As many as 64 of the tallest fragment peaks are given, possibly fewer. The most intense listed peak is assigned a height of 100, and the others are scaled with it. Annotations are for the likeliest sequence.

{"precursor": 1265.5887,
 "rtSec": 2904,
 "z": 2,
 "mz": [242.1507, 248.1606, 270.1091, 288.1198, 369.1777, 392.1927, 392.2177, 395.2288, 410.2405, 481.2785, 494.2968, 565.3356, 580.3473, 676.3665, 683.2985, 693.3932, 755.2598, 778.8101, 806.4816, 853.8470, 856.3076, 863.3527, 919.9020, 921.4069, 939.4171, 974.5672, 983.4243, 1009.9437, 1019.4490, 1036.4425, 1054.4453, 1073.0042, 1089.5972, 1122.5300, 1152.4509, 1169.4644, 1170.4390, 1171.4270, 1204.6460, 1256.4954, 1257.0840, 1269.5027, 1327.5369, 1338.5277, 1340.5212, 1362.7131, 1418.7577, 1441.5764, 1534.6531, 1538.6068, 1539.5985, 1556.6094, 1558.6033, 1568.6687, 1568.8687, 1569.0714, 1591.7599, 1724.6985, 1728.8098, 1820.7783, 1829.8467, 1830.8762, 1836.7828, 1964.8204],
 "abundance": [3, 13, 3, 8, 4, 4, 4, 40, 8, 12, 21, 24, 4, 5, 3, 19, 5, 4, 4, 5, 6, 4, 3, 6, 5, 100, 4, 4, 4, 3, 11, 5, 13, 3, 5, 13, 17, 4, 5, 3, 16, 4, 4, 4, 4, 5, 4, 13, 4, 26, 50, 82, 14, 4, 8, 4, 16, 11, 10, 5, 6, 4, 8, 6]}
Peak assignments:
m/z 248.1606: y2 +TK
m/z 395.2288: y3 +F
m/z 494.2968: y4 +V
m/z 565.3356: y5 +A
m/z 693.3932: y6 +Q
m/z 806.4816: y7 +L
m/z 974.5672: y9 +PA
m/z 1089.5972: y10 +D
m/z 1591.7599: y15
m/z 1728.8098: y16 +H
m/z 1829.8467: y17 +T
m/z 288.1198: b3 +ESA
m/z 939.4171: b9
m/z 1054.4453: b10 +D
m/z 1169.4644: b11 +D
m/z 1256.4954: b12 +S
m/z 1327.5369: b13 +A
m/z 1441.5764: b14 +N
m/z 1556.6094: b15 +D
m/z 778.8101: b15^2
m/z 1724.6985: b17 +PA
m/z 983.4243: b19^2 +LQ
m/z 676.3665: y6-NH3
m/z 270.1091: b3-H2O
m/z 369.1777: b4-H2O
m/z 683.2985: b7-H2O
m/z 921.4069: b9-H2O
m/z 1036.4425: b10-H2O
m/z 1152.4509: b11-NH3
m/z 1538.6068: b15-H2O
m/z 1539.5985: b15-NH3
m/z 853.8470: b17-H2O^2
m/z 1820.7783: b18-NH3
m/z 1009.9437: b20-H2O^2
m/z 1257.0840: parent-NH3^2
m/z 242.1507: LQ internal
m/z 410.2405: PALQ internal
m/z 481.2785: PALQA internal
m/z 580.3473: PALQAV internal
Top candidate: ESAVGQETHDDSANDPALQAVFTK
Conf.: 0.99
Also possible: none in contention
Elemental formula: C106H164N30O42
Precursor mass error: +0.4 ppm
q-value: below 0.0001

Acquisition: The sample: organism: Treponema phagedenis; material: cell pellet. The enzyme used for digestion was trypsin. The mass spectrometer used for acquisition was Q Exactive.